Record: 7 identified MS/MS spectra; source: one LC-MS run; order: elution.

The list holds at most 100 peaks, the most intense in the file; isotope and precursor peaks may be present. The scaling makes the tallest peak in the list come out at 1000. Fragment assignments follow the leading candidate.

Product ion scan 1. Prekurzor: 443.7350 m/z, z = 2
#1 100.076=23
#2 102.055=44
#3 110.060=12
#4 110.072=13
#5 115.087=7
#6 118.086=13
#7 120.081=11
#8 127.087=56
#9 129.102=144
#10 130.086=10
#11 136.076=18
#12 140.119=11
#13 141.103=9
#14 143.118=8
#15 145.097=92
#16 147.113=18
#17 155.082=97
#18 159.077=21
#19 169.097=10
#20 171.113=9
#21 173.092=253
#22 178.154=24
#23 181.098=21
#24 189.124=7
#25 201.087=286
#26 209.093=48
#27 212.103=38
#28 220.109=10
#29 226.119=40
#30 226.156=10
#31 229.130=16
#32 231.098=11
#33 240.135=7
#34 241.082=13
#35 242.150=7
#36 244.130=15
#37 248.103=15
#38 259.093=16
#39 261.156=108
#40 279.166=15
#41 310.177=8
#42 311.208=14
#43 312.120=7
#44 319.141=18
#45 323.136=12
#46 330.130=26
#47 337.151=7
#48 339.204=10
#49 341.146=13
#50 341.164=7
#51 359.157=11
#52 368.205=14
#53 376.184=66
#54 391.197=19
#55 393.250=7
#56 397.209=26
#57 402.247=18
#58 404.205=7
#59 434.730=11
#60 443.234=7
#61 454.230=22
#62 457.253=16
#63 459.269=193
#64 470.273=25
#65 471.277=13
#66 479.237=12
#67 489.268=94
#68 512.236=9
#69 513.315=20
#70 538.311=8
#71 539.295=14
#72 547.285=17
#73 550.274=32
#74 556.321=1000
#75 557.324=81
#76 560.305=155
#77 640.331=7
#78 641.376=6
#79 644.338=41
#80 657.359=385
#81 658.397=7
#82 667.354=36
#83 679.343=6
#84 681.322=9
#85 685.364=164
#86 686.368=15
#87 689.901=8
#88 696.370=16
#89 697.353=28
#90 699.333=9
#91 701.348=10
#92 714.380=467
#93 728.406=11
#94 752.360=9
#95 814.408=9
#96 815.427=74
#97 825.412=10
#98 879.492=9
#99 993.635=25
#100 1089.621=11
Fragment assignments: 147.113 y1, 261.156 y2, 376.184 y3, 489.268 y4, 560.305 y5, 657.359 y6, 714.380 y7, 815.427 y8, 173.092 b2, 129.102 y1-18, 130.086 y1-17, 244.130 y2-17, 359.157 y3-17, 640.331 y6-17, 696.370 y7-18, 697.353 y7-17, 155.082 b2-18, 212.103 b3-18, 145.097 a2, 434.730 prec-18^2+, 141.103 int. PA-28, 159.077 int. TG, 169.097 int. PA, 226.119 int. GPA, 339.204 int. GPAL, 397.209 int. PALD
Top candidate: ATGPALDNK, 0.99
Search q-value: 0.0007 | Measured neutral mass: 885.455 Da | Order taken from the database: none
Probably co-isolated: AEEPGGRAV (2+, m/z 443.22): 118.086 y1, 189.124 y2, 201.087 b2, 330.130 b3, 402.247 y4, 459.269 y5, 556.321 y6, 685.364 y7, 814.408 y8

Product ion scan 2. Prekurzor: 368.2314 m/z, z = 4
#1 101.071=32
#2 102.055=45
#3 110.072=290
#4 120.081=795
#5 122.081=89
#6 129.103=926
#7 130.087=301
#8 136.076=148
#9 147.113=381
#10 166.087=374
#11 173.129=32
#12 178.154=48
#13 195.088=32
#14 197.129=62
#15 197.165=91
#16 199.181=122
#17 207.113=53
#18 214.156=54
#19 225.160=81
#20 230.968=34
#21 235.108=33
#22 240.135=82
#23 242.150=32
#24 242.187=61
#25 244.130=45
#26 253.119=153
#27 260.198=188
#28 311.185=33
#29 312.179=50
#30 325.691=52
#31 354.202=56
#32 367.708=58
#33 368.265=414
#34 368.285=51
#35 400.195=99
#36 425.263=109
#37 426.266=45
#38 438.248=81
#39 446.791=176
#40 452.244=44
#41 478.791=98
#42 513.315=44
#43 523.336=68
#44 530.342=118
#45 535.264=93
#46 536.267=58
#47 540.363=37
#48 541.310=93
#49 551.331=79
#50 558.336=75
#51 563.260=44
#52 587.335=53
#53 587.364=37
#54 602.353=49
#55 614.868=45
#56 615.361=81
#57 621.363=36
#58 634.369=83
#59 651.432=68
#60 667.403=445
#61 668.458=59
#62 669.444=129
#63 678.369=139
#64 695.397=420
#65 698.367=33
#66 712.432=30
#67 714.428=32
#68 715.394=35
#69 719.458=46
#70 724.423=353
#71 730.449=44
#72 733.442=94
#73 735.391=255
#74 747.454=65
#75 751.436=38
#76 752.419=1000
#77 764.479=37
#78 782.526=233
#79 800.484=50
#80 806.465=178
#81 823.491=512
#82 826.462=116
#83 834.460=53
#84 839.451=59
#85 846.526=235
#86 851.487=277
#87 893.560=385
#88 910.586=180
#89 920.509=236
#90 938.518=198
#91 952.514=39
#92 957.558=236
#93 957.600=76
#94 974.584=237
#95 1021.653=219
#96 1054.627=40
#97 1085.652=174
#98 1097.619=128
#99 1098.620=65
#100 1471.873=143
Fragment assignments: 147.113 y1, 260.198 y2, 602.353 y5, 730.449 y6, 614.868 y10^2+, 242.187 b2, 129.103 y1-18, 130.087 y1-17, 712.432 y6-18, 225.160 b2-17, 101.071 immonium Q, 102.055 immonium E
Top candidate: KLIQEKKDNLLK, 0.90
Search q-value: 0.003 | Measured neutral mass: 1468.896 Da | Order taken from the database: K1-L2, I3-K6, D8-L10

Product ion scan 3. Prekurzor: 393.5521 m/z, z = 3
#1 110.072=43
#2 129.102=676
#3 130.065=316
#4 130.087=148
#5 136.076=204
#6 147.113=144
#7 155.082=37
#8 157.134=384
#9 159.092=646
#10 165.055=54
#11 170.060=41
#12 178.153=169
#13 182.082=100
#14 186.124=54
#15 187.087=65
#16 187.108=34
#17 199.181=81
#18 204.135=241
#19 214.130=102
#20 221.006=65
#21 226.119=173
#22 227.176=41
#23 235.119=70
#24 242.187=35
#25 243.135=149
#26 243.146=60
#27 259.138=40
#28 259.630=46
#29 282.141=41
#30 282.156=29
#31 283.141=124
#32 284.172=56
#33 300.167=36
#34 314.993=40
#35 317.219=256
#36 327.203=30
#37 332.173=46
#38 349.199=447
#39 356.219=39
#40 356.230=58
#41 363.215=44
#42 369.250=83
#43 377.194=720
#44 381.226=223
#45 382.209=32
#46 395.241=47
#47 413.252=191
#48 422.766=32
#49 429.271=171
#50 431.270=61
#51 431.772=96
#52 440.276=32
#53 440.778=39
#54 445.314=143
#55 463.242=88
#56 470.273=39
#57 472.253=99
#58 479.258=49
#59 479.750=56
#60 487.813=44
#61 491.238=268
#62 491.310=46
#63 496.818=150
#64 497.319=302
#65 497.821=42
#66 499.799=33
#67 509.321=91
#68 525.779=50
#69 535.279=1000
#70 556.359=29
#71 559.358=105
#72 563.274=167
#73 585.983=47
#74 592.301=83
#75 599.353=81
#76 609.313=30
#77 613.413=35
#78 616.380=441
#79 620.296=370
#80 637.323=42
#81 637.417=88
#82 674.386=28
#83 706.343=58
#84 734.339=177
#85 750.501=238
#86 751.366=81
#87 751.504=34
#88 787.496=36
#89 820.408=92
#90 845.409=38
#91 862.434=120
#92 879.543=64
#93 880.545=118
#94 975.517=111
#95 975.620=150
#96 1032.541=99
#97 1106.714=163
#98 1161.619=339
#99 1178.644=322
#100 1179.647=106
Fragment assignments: 147.113 y1, 204.135 y2, 317.219 y3, 445.314 y4, 559.358 y5, 616.380 y6, 214.130 b2, 377.194 b3, 563.274 b4, 282.141 b4^2+, 620.296 b5, 734.339 b6, 862.434 b7, 975.517 b8, 1032.541 b9, 129.102 y1-18, 130.087 y1-17, 186.124 y2-18, 187.108 y2-17, 599.353 y6-17, 845.409 b7-17, 479.258 b8-18^2+, 479.750 b8-17^2+, 349.199 a3, 535.279 a4, 592.301 a5, 706.343 a6, 1178.644 prec, 300.167 int. GNK, 356.230 int. NKI, 413.252 int. GNKI, 136.076 immonium Y, 159.092 immonium W, 1179.647 prec 13C
Top candidate: RGYWGNKIGK, 0.99
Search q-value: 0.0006 | Measured neutral mass: 1177.634 Da | Order taken from the database: R1-G2

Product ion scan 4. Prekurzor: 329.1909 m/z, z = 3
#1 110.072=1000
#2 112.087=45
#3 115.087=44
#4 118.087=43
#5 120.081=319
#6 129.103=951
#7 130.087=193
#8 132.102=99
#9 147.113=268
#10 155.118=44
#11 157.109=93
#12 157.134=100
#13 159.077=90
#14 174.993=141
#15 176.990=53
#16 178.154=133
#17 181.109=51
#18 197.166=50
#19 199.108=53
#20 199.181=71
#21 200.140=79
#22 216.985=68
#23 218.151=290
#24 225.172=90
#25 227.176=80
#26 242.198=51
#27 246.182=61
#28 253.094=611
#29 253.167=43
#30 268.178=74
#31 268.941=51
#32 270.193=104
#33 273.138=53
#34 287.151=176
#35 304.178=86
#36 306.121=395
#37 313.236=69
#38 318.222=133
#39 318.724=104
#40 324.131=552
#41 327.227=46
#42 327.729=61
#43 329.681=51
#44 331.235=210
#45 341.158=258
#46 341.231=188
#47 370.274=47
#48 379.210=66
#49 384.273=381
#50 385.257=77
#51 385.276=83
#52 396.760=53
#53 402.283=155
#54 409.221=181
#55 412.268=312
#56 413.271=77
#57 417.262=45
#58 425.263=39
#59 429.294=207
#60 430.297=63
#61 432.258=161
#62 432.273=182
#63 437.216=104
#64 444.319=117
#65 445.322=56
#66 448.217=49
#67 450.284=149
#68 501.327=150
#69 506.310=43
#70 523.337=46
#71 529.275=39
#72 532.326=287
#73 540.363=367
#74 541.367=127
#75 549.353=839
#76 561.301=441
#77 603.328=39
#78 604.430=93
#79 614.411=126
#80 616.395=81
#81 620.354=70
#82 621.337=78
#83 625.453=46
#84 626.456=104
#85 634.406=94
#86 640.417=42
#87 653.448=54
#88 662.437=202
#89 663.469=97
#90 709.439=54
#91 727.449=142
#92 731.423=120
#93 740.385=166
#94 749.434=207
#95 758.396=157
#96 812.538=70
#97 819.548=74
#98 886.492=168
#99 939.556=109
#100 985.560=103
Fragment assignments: 118.087 y1, 246.182 y2, 402.283 y3, 549.353 y4, 662.437 y5, 253.094 b2, 324.131 b3, 437.216 b4, 740.385 b6, 384.273 y3-18, 385.257 y3-17, 532.326 y4-17, 306.121 b3-18, 409.221 a4, 985.560 prec, 417.262 int. IFR, 432.273 int. FRK, 110.072 immonium H, 112.087 immonium R-17, 120.081 immonium F, 385.276 y3-18 13C
Top candidate: HDAIFRKV, 0.99
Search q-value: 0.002 | Measured neutral mass: 984.551 Da | Order taken from the database: H1-D2
Probably co-isolated: RLAAKLLAK (3+, m/z 328.56): 147.113 y1, 218.151 y2, 270.193 b2, 331.235 y3, 341.231 b3, 412.268 b4, 444.319 y4, 540.363 b5, 653.448 b6

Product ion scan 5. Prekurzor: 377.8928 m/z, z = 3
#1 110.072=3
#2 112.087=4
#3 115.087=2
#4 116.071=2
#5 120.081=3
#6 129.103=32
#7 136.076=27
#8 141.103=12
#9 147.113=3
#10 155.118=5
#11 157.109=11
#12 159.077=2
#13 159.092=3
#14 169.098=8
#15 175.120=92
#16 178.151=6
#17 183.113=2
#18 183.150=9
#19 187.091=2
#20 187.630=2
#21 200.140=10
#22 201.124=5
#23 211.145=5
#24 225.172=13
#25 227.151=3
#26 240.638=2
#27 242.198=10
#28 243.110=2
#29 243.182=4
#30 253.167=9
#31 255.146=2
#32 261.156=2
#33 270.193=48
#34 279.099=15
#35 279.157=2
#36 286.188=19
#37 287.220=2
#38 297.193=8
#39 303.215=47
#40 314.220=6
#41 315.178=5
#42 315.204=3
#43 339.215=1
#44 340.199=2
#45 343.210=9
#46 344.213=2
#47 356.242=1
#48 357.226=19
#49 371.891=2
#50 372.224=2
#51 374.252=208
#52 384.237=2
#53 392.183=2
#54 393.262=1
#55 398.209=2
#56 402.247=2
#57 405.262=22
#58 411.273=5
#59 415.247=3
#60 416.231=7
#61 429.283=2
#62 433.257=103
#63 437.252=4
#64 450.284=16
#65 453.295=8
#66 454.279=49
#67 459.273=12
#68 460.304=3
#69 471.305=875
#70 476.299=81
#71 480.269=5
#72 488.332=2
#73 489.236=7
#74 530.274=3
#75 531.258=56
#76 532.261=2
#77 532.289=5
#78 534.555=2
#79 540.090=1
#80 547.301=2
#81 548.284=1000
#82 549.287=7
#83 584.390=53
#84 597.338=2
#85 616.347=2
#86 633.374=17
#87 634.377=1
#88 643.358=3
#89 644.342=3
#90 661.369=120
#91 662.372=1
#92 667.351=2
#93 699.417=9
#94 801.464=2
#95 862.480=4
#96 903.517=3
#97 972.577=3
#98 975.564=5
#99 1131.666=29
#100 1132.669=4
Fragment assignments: 175.120 y1, 303.215 y2, 374.252 y3, 187.630 y3^2+, 471.305 y4, 584.390 y5, 699.417 y6, 862.480 y7, 975.564 y8, 270.193 b2, 433.257 b3, 548.284 b4, 661.369 b5, 157.109 y1-18, 286.188 y2-17, 356.242 y3-18, 357.226 y3-17, 453.295 y4-18, 454.279 y4-17, 253.167 b2-17, 415.247 b3-18, 416.231 b3-17, 530.274 b4-18, 531.258 b4-17, 643.358 b5-18, 644.342 b5-17, 242.198 a2, 405.262 a3, 633.374 a5, 371.891 prec-18^3+, 1131.666 prec, 141.103 int. PA-28, 169.098 int. PA, 183.150 int. LP-28, 200.140 int. AK, 211.145 int. LP, 279.099 int. YD, 297.193 int. PAK, 392.183 int. LYD, 489.236 int. YDLP, 112.087 immonium R-17, 136.076 immonium Y, 372.224 prec-18^3+ 13C, 532.261 b4-17 13C, 549.287 b4 13C, 634.377 a5 13C, 662.372 b5 13C, 1132.669 prec 13C
Top candidate: RLYDLPAKR, 0.99
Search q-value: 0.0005 | Measured neutral mass: 1130.657 Da | Order taken from the database: none

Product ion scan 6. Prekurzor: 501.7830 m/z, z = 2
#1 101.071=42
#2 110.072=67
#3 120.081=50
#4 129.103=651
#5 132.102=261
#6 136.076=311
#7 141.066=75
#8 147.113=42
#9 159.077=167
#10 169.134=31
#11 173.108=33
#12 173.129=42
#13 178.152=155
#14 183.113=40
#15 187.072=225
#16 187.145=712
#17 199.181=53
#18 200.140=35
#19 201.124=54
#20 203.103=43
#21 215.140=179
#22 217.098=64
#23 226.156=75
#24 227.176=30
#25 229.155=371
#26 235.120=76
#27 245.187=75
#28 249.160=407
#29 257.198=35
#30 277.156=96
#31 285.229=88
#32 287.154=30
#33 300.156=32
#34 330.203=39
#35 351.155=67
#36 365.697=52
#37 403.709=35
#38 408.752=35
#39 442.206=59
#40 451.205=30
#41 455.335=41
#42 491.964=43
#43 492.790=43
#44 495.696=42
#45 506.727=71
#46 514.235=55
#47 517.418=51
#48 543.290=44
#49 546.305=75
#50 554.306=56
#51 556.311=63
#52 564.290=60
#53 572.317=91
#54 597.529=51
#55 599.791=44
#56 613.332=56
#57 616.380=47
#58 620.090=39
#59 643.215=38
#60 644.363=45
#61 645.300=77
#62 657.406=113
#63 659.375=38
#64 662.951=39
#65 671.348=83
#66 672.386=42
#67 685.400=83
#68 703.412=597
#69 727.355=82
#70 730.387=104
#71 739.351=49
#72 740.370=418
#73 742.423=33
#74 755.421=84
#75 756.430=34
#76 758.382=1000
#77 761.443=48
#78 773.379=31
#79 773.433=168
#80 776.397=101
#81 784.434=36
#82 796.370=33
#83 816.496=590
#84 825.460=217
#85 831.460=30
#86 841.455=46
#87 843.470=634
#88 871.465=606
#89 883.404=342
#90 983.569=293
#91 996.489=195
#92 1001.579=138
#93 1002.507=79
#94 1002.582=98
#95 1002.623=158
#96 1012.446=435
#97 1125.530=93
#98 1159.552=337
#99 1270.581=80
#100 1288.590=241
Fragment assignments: 132.102 y1, 245.187 y2, 616.380 y5, 703.412 y6, 816.496 y7, 408.752 y7^2+, 187.072 b2, 300.156 b3, 543.290 b5, 671.348 b6, 758.382 b7, 871.465 b8, 227.176 y2-18, 685.400 y6-18, 740.370 b7-18, 159.077 a2, 730.387 a7, 843.470 a8, 101.071 immonium Q
Top candidate: GEISRQSIL, 0.99
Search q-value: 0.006 | Measured neutral mass: 1001.551 Da | Order taken from the database: G1-E2

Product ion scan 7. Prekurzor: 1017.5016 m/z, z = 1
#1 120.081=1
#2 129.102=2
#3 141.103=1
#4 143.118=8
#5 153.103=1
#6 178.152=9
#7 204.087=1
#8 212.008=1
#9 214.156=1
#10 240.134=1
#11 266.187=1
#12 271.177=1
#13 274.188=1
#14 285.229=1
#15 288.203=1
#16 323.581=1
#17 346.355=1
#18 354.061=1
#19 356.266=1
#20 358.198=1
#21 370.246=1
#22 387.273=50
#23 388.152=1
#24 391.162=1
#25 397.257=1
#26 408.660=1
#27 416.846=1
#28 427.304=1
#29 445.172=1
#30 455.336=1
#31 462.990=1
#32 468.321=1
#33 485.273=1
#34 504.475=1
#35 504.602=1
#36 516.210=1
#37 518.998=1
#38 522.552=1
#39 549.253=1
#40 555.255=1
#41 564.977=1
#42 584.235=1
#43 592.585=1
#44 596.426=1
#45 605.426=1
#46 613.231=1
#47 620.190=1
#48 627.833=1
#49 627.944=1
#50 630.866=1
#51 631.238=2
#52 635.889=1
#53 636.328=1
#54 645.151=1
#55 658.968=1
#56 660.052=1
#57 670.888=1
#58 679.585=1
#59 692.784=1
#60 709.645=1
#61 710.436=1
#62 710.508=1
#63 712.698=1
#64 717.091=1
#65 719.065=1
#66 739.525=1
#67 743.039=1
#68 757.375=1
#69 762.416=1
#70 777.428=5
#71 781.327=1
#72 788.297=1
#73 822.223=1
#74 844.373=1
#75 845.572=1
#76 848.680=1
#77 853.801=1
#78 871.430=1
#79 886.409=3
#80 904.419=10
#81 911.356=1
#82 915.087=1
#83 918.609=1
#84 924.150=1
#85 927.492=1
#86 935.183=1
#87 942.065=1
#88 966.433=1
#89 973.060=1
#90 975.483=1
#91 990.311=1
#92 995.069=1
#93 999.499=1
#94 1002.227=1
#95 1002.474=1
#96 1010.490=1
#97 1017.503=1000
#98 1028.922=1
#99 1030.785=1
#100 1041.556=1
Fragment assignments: 288.203 y2, 387.273 y3, 777.428 y7, 388.152 b3, 445.172 b4, 516.210 b5, 631.238 b6, 886.409 b8, 485.273 y4-17, 613.231 b6-18, 999.499 prec-18, 1017.503 prec, 391.162 int. FGAD, 120.081 immonium F
Top candidate: [Gln->pyro-Glu]-QEFGADVRL, 0.99
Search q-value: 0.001 | Measured neutral mass: 1016.494 Da | Order taken from the database: Q1-E2

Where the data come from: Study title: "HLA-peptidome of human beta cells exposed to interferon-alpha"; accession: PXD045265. The biological material was derived from Homo sapiens. Experimental condition: strain: ECN90 beta-cell line; material: pancreatic beta cells; treatment: interferon-alpha; fraction: odd HPLC fractions pool. Digestion protocol: none (no protease). The data come from Q Exactive HF.